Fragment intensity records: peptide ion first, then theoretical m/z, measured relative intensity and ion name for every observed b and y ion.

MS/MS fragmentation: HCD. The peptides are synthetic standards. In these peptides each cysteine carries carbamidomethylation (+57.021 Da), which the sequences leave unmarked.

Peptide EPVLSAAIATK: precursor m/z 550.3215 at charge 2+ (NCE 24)
- 147.113 → 3 y1
- 227.103 → 1 b2
- 248.160 → 6 y2
- 319.198 → 13 y3
- 326.171 → 1 b3
- 387.740 → 6 y8 2+
- 432.282 → 7 y4
- 437.274 → 7 y9 2+
- 439.255 → 2 b4
- 485.800 → 5 y10 2+
- 503.319 → 13 y5
- 574.356 → 36 y6
- 661.388 → 100 y7
- 774.472 → 37 y8
- 873.540 → 13 y9

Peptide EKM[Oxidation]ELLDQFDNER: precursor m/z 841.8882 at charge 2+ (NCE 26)
- 175.119 → 12 y1
- 258.145 → 19 b2
- 405.180 → 12 b3
- 418.204 → 38 y3
- 533.231 → 19 y4
- 534.223 → 19 b4
- 647.307 → 12 b5
- 680.300 → 31 y5
- 713.319 → 12 y11 2+
- 760.391 → 19 b6
- 777.367 → 25 y12 2+
- 808.358 → 69 y6
- 875.418 → 19 b7
- 923.385 → 100 y7
- 1036.469 → 94 y8
- 1149.553 → 38 y9
- 1150.545 → 19 b9
- 1265.572 → 6 b10
- 1278.596 → 38 y10
- 1425.631 → 25 y11

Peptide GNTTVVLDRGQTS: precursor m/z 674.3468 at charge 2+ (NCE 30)
- 172.072 → 12 b2
- 207.098 → 10 y2
- 273.119 → 17 b3
- 374.167 → 8 b4
- 473.235 → 4 b5
- 548.279 → 9 y5
- 663.306 → 27 y6
- 776.390 → 48 y7
- 875.458 → 100 y8
- 956.516 → 5 b9
- 974.527 → 29 y9
- 1075.574 → 14 y10
- 1141.596 → 8 b11
- 1176.622 → 5 y11

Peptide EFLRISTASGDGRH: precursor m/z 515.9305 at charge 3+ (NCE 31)
- 156.077 → 100 y1
- 185.103 → 6 y3 2+
- 242.617 → 2 y4 2+
- 271.128 → 12 y5 2+
- 277.118 → 4 b2
- 314.644 → 37 y6 2+
- 350.162 → 11 y7 2+
- 369.199 → 27 y3
- 400.686 → 2 y8 2+
- 424.237 → 2 b7 2+
- 484.226 → 17 y4
- 541.248 → 42 y5
- 546.303 → 3 b4
- 578.794 → 9 y11 2+
- 628.280 → 65 y6
- 635.337 → 28 y12 2+
- 659.388 → 3 b5
- 695.857 → 3 b13 2+
- 699.317 → 17 y7
- 708.871 → 8 y13 2+
- 746.420 → 5 b6
- 800.365 → 5 y8
- 847.467 → 9 b7
- 887.397 → 2 y9
- 918.504 → 9 b8

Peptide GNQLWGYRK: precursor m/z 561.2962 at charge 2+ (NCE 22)
- 147.113 → 7 y1
- 172.072 → 10 b2
- 300.130 → 54 b3
- 303.214 → 8 y2
- 355.193 → 1 y5 2+
- 411.735 → 2 y6 2+
- 413.214 → 32 b4
- 466.277 → 7 y3
- 475.764 → 33 y7 2+
- 488.243 → 5 b8 2+
- 523.299 → 59 y4
- 532.785 → 12 y8 2+
- 599.294 → 14 b5
- 656.315 → 3 b6
- 709.378 → 100 y5
- 819.378 → 2 b7
- 822.462 → 37 y6
- 950.521 → 6 y7
- 975.480 → 8 b8

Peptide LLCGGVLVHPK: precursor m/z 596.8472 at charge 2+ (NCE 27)
- 147.113 → 2 y1
- 227.175 → 24 b2
- 244.166 → 21 y2
- 381.224 → 12 y3
- 387.206 → 15 b3
- 444.228 → 2 b4
- 480.293 → 6 y4
- 483.763 → 100 y9 2+
- 501.249 → 2 b5
- 540.305 → 22 y10 2+
- 593.377 → 16 y5
- 600.317 → 5 b6
- 692.445 → 4 y6
- 713.401 → 2 b7
- 749.467 → 10 y7
- 806.488 → 42 y8
- 812.470 → 3 b8
- 949.529 → 12 b9
- 966.519 → 66 y9
- 1079.603 → 3 y10

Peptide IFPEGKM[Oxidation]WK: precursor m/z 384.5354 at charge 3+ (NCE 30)
- 147.113 → 11 y1
- 261.160 → 8 b2
- 333.192 → 9 y2
- 397.697 → 4 y6 2+
- 446.223 → 100 y7 2+
- 480.228 → 11 y3
- 519.758 → 13 y8 2+
- 608.323 → 1 y4
- 665.344 → 40 y5
- 794.387 → 36 y6
- 891.439 → 6 y7

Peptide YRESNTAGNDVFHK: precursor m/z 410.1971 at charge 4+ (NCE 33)
- 147.113 → 41 y1
- 216.124 → 6 y3 2+
- 265.658 → 10 y4 2+
- 268.627 → 2 b4 2+
- 284.172 → 72 y2
- 320.172 → 29 b2
- 323.171 → 9 y5 2+
- 325.648 → 2 b5 2+
- 376.172 → 5 b6 2+
- 408.704 → 44 y7 2+
- 431.240 → 100 y3
- 444.222 → 29 y8 2+
- 449.214 → 21 b3
- 530.309 → 54 y4
- 536.246 → 37 b4
- 604.271 → 3 b11 2+
- 645.336 → 35 y5
- 650.289 → 76 b5
- 751.337 → 10 b6
- 759.378 → 11 y6
- 816.400 → 26 y7
- 879.396 → 2 b8
- 887.437 → 4 y8

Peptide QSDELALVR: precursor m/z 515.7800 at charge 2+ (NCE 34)
- 175.119 → 35 y1
- 216.098 → 5 b2
- 274.187 → 24 y2
- 387.271 → 42 y3
- 458.309 → 100 y4
- 571.393 → 63 y5
- 700.435 → 29 y6
- 815.462 → 44 y7
- 902.494 → 27 y8

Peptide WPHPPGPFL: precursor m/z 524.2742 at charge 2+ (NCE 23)
- 132.102 → 57 y1
- 279.170 → 11 y2
- 376.223 → 16 y3
- 385.193 → 28 b7 2+
- 421.198 → 47 b3
- 431.235 → 13 y8 2+
- 458.727 → 100 b8 2+
- 530.297 → 8 y5
- 627.350 → 65 y6
- 672.325 → 38 b6
- 861.462 → 63 y8
- 916.446 → 95 b8

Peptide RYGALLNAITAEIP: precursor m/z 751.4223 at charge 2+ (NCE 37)
- 116.071 → 64 y1
- 229.155 → 17 y2
- 394.724 → 41 b7 2+
- 430.243 → 79 b8 2+
- 448.230 → 6 b4
- 486.785 → 6 b9 2+
- 537.309 → 43 b10 2+
- 561.314 → 29 b5
- 572.827 → 2 b11 2+
- 637.349 → 2 b12 2+
- 674.398 → 35 b6
- 788.441 → 57 b7
- 859.478 → 100 b8
- 972.562 → 43 b9
- 1073.610 → 12 b10
- 1144.647 → 16 b11
- 1273.690 → 99 b12
- 1386.774 → 4 b13

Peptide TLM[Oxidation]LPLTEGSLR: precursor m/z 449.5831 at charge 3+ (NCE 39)
- 175.119 → 75 y1
- 215.139 → 20 b2
- 288.203 → 13 y2
- 362.174 → 60 b3
- 375.235 → 6 y3
- 432.257 → 100 y4
- 475.258 → 24 b4
- 561.299 → 61 y5
- 572.311 → 13 b5
- 662.347 → 46 y6
- 685.395 → 3 b6
- 775.431 → 5 y7
- 872.484 → 8 y8